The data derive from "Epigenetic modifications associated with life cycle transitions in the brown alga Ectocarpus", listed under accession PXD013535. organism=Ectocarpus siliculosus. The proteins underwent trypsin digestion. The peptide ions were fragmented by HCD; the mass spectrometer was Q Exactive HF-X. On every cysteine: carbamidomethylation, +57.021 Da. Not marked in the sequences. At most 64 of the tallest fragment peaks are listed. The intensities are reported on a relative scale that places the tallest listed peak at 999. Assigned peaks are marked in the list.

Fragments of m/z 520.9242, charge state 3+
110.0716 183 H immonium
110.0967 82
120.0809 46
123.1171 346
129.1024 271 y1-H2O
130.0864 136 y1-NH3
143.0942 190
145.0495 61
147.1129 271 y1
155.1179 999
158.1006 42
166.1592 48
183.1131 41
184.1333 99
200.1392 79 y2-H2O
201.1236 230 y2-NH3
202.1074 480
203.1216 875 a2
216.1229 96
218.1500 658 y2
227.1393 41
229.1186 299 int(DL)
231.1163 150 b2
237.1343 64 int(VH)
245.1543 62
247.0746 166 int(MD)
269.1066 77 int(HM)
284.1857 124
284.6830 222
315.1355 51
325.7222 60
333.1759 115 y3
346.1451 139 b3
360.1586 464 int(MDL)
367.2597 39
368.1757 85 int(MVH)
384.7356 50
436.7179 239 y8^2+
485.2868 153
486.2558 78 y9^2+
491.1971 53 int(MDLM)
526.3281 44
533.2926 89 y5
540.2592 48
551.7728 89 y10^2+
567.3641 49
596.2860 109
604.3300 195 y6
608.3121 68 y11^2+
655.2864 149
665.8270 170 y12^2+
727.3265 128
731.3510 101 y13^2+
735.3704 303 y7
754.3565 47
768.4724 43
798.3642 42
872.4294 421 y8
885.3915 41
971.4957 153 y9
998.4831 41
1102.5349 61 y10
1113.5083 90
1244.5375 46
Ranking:
1) VMDLMVHMATVDAK, 99%
Calculated monoisotopic mass: 1559.7510 Da
Error: -0.1 ppm
From protein: Glyceraldehyde-3-phosphate dehydrogenase (GAP, D7FSU9)
Position in protein: 367-380
Neutral mass: 1559.751 Da
Order taken from the database: T10-V11